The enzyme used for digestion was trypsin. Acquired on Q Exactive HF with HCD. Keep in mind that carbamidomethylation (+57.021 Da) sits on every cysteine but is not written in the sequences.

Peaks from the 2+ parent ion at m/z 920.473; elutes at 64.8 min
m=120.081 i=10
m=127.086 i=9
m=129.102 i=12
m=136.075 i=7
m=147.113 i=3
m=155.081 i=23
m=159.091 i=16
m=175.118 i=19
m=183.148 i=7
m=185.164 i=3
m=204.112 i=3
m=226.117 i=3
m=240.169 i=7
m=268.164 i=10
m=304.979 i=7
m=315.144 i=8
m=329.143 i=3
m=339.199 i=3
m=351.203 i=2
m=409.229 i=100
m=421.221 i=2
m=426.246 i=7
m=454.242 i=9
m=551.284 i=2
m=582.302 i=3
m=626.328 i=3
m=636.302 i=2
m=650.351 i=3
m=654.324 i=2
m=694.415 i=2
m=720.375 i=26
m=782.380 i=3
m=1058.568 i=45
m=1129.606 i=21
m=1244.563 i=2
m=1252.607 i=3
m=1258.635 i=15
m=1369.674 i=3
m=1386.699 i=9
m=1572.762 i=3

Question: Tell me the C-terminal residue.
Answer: It is arginine (R).

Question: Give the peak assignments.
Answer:
ion	m/z
y1	175.118
y3	409.229
y6	720.375
y9	1058.568
y10	1129.606
y11	1258.635
y12	1386.699
b2	155.081
b3	268.164
b4	454.242
b5	582.302
b7	782.380
y12-NH3	1369.674
a2	127.086
a3	240.169
a4	426.246
int PQ	226.117
int WQ	315.144
int QEA	329.143
int PQL	339.199
int PQLPVD	650.351
int PIWQE	654.324
imm(W)	159.091

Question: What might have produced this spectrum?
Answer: GPIWQEAPQLPVDPHR
How sure: 0.99